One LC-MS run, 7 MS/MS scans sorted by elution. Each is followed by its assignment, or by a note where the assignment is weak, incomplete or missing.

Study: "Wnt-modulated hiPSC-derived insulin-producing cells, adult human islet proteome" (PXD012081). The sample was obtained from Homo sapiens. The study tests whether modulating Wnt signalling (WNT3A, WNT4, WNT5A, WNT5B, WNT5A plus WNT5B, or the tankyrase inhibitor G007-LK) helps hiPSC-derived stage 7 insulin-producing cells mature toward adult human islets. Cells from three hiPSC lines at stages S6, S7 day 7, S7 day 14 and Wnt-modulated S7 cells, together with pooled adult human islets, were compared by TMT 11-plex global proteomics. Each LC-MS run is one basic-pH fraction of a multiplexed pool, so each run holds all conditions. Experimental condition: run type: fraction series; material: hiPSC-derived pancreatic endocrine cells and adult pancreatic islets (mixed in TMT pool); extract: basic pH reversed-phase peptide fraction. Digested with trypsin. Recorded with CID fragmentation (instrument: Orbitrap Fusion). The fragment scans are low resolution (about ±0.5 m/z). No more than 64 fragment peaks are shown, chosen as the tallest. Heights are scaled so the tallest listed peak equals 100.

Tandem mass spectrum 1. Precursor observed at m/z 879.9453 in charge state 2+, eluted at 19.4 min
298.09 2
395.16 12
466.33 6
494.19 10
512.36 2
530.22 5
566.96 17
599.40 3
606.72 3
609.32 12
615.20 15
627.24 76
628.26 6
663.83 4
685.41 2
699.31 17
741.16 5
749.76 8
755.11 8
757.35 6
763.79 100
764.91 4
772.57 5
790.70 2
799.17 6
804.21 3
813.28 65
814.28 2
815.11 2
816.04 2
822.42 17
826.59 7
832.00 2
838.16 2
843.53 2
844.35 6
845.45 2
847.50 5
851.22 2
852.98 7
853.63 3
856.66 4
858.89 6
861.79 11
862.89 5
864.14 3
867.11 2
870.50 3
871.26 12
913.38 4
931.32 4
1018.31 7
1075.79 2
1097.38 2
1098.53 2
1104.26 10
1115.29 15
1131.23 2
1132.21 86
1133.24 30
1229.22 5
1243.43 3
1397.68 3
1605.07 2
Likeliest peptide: [+229.1629]-RVNSASSSNPPAEVD, probability 99%
Calculated monoisotopic mass: 1757.8747 Da
Backbone bonds with an ion: 10 of 14
Source protein: Polymerase delta-interacting protein 3 (POLDIP3, Q9BY77)
Precursor neutral mass: 1757.876 Da
Assignments: 530.22 y5, 627.24 y6, 741.16 y7, 599.40 b3, 757.35 b5, 844.35 b6, 931.32 b7, 1018.31 b8, 566.96 b9 2+, 615.20 b10 2+, 1397.68 b12, 699.31 b12 2+, 763.79 b13 2+, 813.28 b14 2+, 609.32 y6-H2O, 913.38 b7-H2O, 628.26 y6 isotope, 845.45 b6 isotope

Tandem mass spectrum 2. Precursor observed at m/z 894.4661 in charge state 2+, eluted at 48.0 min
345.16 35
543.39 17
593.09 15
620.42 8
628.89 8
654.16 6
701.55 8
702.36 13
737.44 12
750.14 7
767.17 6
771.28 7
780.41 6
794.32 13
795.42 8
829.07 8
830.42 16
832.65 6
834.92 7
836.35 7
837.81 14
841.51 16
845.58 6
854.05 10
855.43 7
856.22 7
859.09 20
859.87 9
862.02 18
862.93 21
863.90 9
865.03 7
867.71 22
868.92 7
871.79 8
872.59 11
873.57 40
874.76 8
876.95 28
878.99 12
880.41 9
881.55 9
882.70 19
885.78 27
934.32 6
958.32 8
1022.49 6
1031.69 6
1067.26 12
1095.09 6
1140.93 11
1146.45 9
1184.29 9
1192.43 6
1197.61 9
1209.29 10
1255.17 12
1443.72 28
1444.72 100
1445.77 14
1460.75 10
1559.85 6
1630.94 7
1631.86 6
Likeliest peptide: [+229.1629]-N[+0.9840]GQIQYSIGGPNPGR, probability 30% / another sequence or form, probability 70%
Precursor neutral mass: 1786.918 Da
Assignments: 654.16 y7, 1443.72 y14, 345.16 b1, 771.28 b5, 934.32 b6, 836.35 y9-H2O, 885.78 precursor-H2O 2+

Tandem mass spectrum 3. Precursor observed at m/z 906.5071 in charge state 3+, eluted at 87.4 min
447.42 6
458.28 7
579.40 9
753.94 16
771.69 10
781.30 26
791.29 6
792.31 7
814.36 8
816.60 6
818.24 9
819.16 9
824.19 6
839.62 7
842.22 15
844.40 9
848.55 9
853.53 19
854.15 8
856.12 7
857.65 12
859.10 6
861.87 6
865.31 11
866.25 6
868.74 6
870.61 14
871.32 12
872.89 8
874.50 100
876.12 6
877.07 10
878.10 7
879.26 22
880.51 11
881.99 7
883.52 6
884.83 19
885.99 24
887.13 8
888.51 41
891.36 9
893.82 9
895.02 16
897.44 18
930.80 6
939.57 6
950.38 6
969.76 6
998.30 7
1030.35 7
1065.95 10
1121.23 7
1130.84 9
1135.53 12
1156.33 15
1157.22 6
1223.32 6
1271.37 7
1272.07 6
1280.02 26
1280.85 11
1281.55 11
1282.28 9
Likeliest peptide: [+229.1629]-LDELRGQDEGK[+229.1629]AQELEAK[+229.1629] isolated at M+1, probability 25% / another sequence or form, probability 75%
Precursor neutral mass: 2716.499 Da (M+1 peak)
Assignments: 447.42 y2, 818.24 y5, 1065.95 y15 2+, 753.94 y16 3+, 458.28 b2, 885.99 b12 2+, 1135.53 b16 2+, 877.07 b12-H2O 2+, 781.30 y10 2+ or b17 3+

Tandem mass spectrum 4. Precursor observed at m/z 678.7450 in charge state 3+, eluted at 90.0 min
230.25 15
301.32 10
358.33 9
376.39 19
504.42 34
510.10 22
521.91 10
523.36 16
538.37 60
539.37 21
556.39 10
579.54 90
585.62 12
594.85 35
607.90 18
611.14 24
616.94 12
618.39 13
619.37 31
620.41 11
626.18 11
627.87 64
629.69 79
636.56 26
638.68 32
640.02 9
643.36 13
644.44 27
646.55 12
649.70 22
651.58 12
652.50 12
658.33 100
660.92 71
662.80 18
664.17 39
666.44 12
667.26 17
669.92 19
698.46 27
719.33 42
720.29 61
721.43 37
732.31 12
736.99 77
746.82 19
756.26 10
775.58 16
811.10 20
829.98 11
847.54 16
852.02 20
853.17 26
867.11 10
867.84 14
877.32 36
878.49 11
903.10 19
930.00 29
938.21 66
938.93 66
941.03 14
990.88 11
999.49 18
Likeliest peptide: [+229.1629]-ALAAEK[+229.1629]DGTPVFK[+229.1629], probability 99%
Calculated monoisotopic mass: 2033.2130 Da
Backbone bonds with an ion: 10 of 12
Source protein: Mitochondrial 10-formyltetrahydrofolate dehydrogenase (ALDH1L2, Q3SY69)
Precursor neutral mass: 2033.213 Da
Assignments: 376.39 y1, 523.36 y2, 719.33 y4, 877.32 y6, 775.58 y10 2+, 811.10 y11 2+, 867.84 y12 2+, 301.32 b1, 556.39 b4, 521.91 b6 2+, 579.54 b7 2+, 607.90 b8 2+, 658.33 b9 2+, 829.98 b12 2+, 358.33 y1-H2O, 538.37 b4-H2O, 539.37 b4-H2O isotope, 878.49 y6 isotope

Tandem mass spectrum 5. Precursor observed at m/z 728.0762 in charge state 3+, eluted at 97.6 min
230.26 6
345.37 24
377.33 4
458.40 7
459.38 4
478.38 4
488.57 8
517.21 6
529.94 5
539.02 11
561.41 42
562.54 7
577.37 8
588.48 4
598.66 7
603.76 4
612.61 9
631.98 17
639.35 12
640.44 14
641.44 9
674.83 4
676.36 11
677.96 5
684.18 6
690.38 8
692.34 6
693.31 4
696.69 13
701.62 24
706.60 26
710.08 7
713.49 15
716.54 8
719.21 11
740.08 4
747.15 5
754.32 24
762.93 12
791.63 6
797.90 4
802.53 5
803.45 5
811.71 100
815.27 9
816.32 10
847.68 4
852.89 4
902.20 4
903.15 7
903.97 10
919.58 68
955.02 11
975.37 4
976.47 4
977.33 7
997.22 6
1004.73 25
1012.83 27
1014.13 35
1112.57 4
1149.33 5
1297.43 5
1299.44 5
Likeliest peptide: [+229.1629]-FTVLTESAAK[+229.1629]N[+0.9840]TDAVR, probability 98%
Calculated monoisotopic mass: 2181.2047 Da
Backbone bonds with an ion: 12 of 15
Source protein: Neurofilament light polypeptide (NEFL, P07196)
Precursor neutral mass: 2181.207 Da
Assignments: 345.37 y3, 561.41 y5, 676.36 y6, 588.48 y9 2+, 631.98 y10 2+, 696.69 y11 2+, 747.15 y12 2+, 903.97 y15 2+, 377.33 b1, 478.38 b2, 577.37 b3, 690.38 b4, 791.63 b5, 754.32 b10 2+, 811.71 b11 2+, 919.58 b13 2+, 955.02 b14 2+, 1004.73 b15 2+, 562.54 y5 isotope

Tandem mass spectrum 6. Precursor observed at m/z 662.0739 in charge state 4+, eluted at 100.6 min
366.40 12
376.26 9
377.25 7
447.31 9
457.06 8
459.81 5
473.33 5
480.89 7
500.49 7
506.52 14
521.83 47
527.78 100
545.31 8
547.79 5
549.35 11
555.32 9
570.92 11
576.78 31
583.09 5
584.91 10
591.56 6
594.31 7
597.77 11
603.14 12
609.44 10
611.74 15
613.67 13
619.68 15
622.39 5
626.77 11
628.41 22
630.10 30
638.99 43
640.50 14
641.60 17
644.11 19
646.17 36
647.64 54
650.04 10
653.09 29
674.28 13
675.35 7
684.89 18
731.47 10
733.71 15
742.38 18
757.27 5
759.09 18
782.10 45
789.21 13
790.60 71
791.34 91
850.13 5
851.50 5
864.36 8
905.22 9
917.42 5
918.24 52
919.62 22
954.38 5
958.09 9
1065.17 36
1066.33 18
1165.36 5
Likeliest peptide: [+229.1629]-FPAEDEFPDLSAHNN[+0.9840]HM[+15.9949]AK[+229.1629], probability 55% / [+229.1629]-FPAEDEFPDLSAHN[+0.9840]NHM[+15.9949]AK[+229.1629], probability 40%
Positional isomers that this scan does not fully resolve.
Source protein: Creatine kinase B-type (CKB, P12277)
Precursor neutral mass: 2644.266 Da
Assignments for the first candidate: 376.26 y1, 447.31 y2, 594.31 y3, 731.47 y4, 366.40 y4 2+, 480.89 y6 2+, 549.35 y7 2+, 584.91 y8 2+, 628.41 y9 2+, 457.06 y10 3+, 742.38 y11 2+, 791.34 y12 2+, 527.78 y12 3+, 864.36 y13 2+, 576.78 y13 3+, 545.31 b3, 674.28 b4, 789.21 b5, 918.24 b6, 958.09 b15 2+, 684.89 y10 2+ or b16 3+, 675.35 b4 isotope

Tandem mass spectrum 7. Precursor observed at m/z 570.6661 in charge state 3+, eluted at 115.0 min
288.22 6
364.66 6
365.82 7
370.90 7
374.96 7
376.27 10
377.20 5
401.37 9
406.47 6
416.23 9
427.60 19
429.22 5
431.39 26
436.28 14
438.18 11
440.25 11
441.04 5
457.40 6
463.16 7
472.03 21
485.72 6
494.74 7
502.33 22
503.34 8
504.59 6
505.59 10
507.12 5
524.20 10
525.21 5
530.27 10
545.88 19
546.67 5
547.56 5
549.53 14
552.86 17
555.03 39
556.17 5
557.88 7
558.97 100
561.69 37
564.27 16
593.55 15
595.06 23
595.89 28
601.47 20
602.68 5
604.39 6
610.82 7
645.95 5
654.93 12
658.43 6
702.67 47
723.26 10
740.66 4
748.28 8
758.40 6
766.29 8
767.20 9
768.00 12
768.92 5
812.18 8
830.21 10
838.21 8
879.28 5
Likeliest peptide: [+229.1629]-QAYSSLQTVTLLR isolated at M+1, probability 99%
Calculated monoisotopic mass: 1707.9722 Da
Backbone bonds with an ion: 9 of 12
Source protein: Atrial natriuretic peptide receptor 3 (NPR3, P17342)
Precursor neutral mass: 1708.976 Da (M+1 peak)
Assignments: 288.22 y2, 401.37 y3, 502.33 y4, 601.47 y5, 416.23 y7 2+, 558.97 y10 2+, 429.22 b2, 766.29 b5, 440.25 b6 2+, 555.03 b8 2+, 604.39 b9 2+, 654.93 b10 2+, 768.00 b12 2+, 431.39 b6-H2O 2+, 545.88 b8-H2O 2+, 702.67 y6 or b11-H2O 2+, 503.34 y4 isotope